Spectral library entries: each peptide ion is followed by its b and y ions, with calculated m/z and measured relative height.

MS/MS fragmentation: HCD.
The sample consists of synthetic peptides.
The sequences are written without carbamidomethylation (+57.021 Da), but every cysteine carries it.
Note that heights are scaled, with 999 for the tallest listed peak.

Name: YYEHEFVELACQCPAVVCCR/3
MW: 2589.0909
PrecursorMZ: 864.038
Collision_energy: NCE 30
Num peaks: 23
175.119 50 y1
335.150 20 y2
431.207 150 y7^2
495.180 160 y3
511.222 80 y8^2
549.232 50 b8^2
594.249 240 y4
605.774 60 b9^2
641.293 20 b10^2
693.317 130 y5
722.278 60 b5
861.407 999 y7
865.353 50 b13^2
869.346 80 b6
968.415 130 b7
1021.438 220 y8
1097.457 240 b8
1149.496 90 y9
1210.542 130 b9
1281.579 200 b10
1309.527 60 y10
1441.609 20 b11
1569.668 20 b12

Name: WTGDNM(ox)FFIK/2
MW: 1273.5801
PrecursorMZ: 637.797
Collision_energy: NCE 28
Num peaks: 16
147.113 390 y1
260.197 240 y2
288.134 380 b2
407.265 190 y3
408.210 10 y6^2
460.183 20 b4
494.234 10 y8^2
544.758 90 y9^2
554.334 160 y4
701.369 60 y5
815.412 140 y6
868.329 10 b7
930.439 110 y7
987.460 999 y8
1088.508 470 y9
1128.482 30 b9

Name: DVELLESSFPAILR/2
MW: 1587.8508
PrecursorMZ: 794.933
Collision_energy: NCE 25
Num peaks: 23
175.119 80 y1
215.103 240 b2
288.203 220 y2
344.145 889 b3
401.287 40 y3
457.229 969 b4
472.324 30 y4
510.280 10 y9^2
566.822 30 y10^2
569.377 769 y5
570.313 420 b5
623.364 40 y11^2
687.885 60 y12^2
699.356 290 b6
716.445 460 y6
786.388 170 b7
803.477 460 y7
873.420 30 b8
890.509 849 y8
1019.552 999 y9
1132.636 470 y10
1245.720 100 y11
1374.763 20 y12

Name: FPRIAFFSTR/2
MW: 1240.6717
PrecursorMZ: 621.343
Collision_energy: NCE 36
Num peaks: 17
175.119 879 y1
245.128 100 b2
276.167 120 y2
363.199 130 y3
401.230 330 b3
499.283 280 y8^2
510.267 230 y4
514.314 40 b4
547.809 460 y9^2
585.351 230 b5
657.336 340 y5
728.373 769 y6
732.419 460 b6
841.457 999 y7
879.488 300 b7
966.520 270 b8
1067.567 160 b9

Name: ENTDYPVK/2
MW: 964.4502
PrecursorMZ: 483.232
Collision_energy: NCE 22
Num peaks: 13
147.113 400 y1
244.093 110 b2
246.181 100 y2
343.234 999 y3
345.140 10 b3
361.690 130 y6^2
418.711 40 y7^2
460.167 10 b4
506.297 529 y4
621.324 330 y5
623.231 10 b5
722.372 440 y6
836.415 50 y7

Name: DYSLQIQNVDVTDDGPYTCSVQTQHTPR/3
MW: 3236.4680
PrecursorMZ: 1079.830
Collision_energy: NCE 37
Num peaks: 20
175.119 353 y1
272.172 999 y2
279.098 823 b2
366.130 793 b3
373.219 397 y3
479.214 176 b4
510.278 441 y4
607.272 264 b5
638.337 426 y5
720.356 103 b6
739.385 558 y6
816.383 220 y14^2
867.443 735 y7
966.512 235 y8
1053.544 573 y9
1213.574 529 y10
1314.622 514 y11
1574.738 220 y13
1631.760 529 y14
1746.786 118 y15

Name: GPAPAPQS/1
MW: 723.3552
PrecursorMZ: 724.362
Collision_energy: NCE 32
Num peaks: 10
155.081 20 b2
226.119 340 b3
234.108 20 y2
323.171 60 b4
331.161 999 y3
394.208 230 b5
402.198 50 y4
499.251 350 y5
570.288 30 y6
619.320 30 b7

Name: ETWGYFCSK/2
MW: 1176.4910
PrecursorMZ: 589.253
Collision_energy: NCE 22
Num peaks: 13
147.113 40 y1
231.098 200 b2
234.145 100 y2
394.175 220 y3
417.177 20 b3
474.198 809 b4
524.732 80 y8^2
541.244 909 y4
637.262 20 b5
704.307 360 y5
761.329 999 y6
947.408 549 y7
1048.456 20 y8

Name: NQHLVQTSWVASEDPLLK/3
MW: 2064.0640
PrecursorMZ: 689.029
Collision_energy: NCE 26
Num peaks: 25
147.113 50 y1
260.197 30 y2
380.168 30 b3
401.221 10 y7^2
411.217 20 b7^2
454.733 60 b8^2
470.334 240 y4
486.274 40 y9^2
493.252 50 b4
547.773 160 b9^2
579.314 30 y10^2
585.361 80 y5
592.320 90 b5
597.307 120 b10^2
632.825 50 b11^2
714.403 120 y6
720.379 80 b6
801.435 519 y7
821.426 60 b7
872.472 999 y8
908.458 210 b8
971.541 280 y9
1094.538 110 b9
1157.620 70 y10
1193.606 30 b10

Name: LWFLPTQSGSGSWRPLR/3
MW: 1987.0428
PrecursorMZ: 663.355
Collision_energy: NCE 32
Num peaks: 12
175.119 40 y1
300.171 330 b2
385.256 30 y3
447.239 140 b3
508.275 10 y9^2
551.791 20 y10^2
615.821 30 y11^2
666.344 50 y12^2
714.871 999 y13^2
771.413 240 y14^2
844.947 549 y15^2
937.987 30 y16^2

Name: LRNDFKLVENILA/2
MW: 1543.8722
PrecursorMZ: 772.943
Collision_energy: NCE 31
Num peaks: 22
203.139 130 y2
270.192 60 b2
384.235 20 b3
387.716 50 b6^2
430.266 30 y4
444.259 160 b7^2
493.793 130 b8^2
499.262 420 b4
558.314 310 b9^2
559.309 70 y5
615.336 569 b10^2
646.331 340 b5
658.377 929 y6
671.878 999 b11^2
728.420 340 b12^2
774.426 400 b6
887.510 360 b7
986.578 330 b8
1046.625 30 y9
1115.621 230 b9
1229.664 140 b10
1342.748 40 b11

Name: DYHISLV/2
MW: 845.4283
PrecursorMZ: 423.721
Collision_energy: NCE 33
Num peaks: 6
118.086 619 y1
231.170 60 y2
416.156 999 b3
529.241 290 b4
616.273 330 b5
729.357 20 b6